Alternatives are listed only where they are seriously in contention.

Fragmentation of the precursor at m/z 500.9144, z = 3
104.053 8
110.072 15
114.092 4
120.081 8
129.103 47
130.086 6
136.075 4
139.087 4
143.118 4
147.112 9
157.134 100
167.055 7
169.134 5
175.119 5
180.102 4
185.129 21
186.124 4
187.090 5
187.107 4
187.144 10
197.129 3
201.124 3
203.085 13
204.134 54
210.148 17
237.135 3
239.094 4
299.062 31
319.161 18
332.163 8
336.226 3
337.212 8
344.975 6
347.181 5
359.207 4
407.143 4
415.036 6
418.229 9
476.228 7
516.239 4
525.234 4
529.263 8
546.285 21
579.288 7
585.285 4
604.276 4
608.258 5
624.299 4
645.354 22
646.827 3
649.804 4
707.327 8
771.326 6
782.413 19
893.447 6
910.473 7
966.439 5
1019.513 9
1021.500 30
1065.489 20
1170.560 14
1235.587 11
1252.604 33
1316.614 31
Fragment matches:
- y1 +K, 147.112
- y2 +G, 204.134
- y3 +D, 319.161
- y4 +V, 418.229
- y5 +Q, 546.285
- y6 +V, 645.354
- y7 +H, 782.413
- y8 +Q, 910.473
- y10(2+) +MQ, 585.285
- y11 +M[Oxidation], 1316.614
- b2 +AI, 185.129
- b3 +M[Oxidation], 332.163
- y1-18, 129.103
- y1-17, 130.086
- y2-18, 186.124
- y2-17, 187.107
- y5-17, 529.263
- y8-17, 893.447
- y9-17, 1021.500
- y11-64, 1252.604
- y11-18(2+), 649.804
- b9-64, 1019.513
- b9-18, 1065.489
- a2, 157.134
- internal HV, 237.135
- internal M[Oxidation]MQ, 407.143
- Imm-M, 104.053
- Imm-H, 110.072
Proposed peptides:
1. AIM[Oxidation]MQQHVQVDGK - confident
Modifications: oxidation on M3; Molecular formula: C62H105N19O20S2; Calculated mass: 1499.7225 Da; Matched intensity: 68%; Bonds covered: 10 of 12; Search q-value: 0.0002; Neutral mass: 1499.721 Da; Residues whose order the peaks leave open: A1-I2, M4-Q5

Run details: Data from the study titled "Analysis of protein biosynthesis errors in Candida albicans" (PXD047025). In terms of species, the sample is from Candida albicans. Sample conditions: strain: T0; genotype: wild type; material: cells; medium: YPD; time: exponential phase (OD 1.0-1.5). Proteins were digested with trypsin. The instrument used was Q Exactive.